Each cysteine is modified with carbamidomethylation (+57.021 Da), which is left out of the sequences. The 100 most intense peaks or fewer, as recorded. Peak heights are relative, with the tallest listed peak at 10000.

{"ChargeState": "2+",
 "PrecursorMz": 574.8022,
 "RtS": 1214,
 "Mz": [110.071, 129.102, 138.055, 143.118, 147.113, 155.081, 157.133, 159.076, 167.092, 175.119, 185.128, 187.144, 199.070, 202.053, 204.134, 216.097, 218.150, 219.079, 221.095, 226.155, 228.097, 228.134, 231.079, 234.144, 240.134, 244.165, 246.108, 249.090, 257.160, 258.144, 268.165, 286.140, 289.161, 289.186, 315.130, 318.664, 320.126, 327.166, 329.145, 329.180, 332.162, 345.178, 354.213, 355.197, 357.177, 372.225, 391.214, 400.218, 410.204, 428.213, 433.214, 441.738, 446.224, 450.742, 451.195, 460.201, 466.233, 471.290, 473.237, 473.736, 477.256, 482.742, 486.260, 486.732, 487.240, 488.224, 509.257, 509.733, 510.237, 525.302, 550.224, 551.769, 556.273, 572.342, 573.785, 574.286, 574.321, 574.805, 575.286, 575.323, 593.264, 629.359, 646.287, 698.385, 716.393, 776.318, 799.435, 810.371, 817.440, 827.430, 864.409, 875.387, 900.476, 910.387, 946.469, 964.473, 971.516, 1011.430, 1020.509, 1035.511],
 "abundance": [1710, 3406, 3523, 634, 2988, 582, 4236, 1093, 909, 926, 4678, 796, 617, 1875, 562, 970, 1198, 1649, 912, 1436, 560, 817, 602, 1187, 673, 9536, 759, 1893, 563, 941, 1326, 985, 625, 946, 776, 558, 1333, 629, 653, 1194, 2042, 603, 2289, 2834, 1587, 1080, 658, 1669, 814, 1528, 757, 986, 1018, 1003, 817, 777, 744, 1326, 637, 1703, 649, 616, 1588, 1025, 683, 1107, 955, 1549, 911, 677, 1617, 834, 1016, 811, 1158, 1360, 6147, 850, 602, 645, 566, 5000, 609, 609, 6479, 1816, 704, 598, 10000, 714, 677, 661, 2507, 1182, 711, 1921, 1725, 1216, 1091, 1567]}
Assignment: IAM(+15.99)TSGTVQPK
Assignment confidence: confident
PTMs: oxidation on M3
Formula: C48H85N13O17S
Error: -0.8 ppm
Share of listed intensity explained: 59%
Residues whose order the peaks leave open: none
Matched peaks: y1+ +K = 147.113 | y2+ +P = 244.165 | y3+ +Q = 372.225 | y4+ +V = 471.290 | y5+ +T = 572.342 | y6+ +G = 629.359 | y7+ +S = 716.393 | y8+ +T = 817.440 | y9+ +M(+15.99) = 964.473 | y9++ = 482.742 | y10+ +A = 1035.511 | b2+ +IA = 185.128 | b3+ +M(+15.99) = 332.162 | b4+ +T = 433.214 | y1-H2O+ = 129.102 | y2-H2O+ = 226.155 | y3-H2O+ = 354.213 | y3-NH3+ = 355.197 | y7-H2O+ = 698.385 | y8-H2O+ = 799.435 | y8-H2O++ = 400.218 | y9-CH4SO+ = 900.476 | y9-H2O+ = 946.469 | y9-CH4SO++ = 450.742 | y9-H2O++ = 473.736 | y10-CH4SO+ = 971.516 | y10-H2O++ = 509.257 | b3-CH4SO+ = 268.165 | a2+ = 157.133 | precursor++ = 574.805 | int(GT) = 159.076 | int(AM(+15.99)) = 219.079 | int(M(+15.99)T-CO) = 221.095 | int(TSG-H2O) = 228.097 | int(VQ) = 228.134 | int(M(+15.99)T-H2O) = 231.079 | int(GTV-H2O) = 240.134 | int(TSG) = 246.108 | int(M(+15.99)T) = 249.090 | int(GTV) = 258.144 | int(AM(+15.99)T) = 320.126 | int(TVQ) = 329.180 | int(SGTV) = 345.178

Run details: Source species: Homo sapiens. Peptides were fragmented with HCD.